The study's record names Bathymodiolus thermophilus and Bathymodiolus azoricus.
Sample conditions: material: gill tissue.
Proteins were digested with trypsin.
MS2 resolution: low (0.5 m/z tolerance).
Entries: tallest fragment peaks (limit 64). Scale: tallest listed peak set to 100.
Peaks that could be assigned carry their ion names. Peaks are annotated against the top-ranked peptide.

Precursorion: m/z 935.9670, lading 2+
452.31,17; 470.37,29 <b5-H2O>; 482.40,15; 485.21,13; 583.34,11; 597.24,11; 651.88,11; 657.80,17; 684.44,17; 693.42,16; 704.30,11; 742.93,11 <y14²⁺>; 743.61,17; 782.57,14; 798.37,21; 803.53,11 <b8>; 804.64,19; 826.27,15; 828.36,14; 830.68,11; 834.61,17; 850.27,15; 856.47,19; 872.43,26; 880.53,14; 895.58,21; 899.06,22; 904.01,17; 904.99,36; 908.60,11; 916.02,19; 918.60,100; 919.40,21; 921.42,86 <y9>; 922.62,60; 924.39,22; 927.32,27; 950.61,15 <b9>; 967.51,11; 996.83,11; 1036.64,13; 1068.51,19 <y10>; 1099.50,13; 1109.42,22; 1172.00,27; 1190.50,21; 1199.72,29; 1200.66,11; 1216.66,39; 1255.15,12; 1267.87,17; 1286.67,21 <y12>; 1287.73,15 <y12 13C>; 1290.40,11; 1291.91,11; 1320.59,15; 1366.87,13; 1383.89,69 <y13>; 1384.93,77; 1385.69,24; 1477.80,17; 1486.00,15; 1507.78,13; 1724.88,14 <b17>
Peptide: GTVETPAFM(+15.99)PVGTYGTVK [fairly high, 90%]
Mods: oxidation on M9
Molecular formula: C84H131N19O27S
Precursor mass error: +0.6 ppm
Intensity explained: 21%
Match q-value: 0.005
Measured neutral mass: 1869.919 Da
Residues the ladder does not order: G1-E4, A7-F8, P10-V17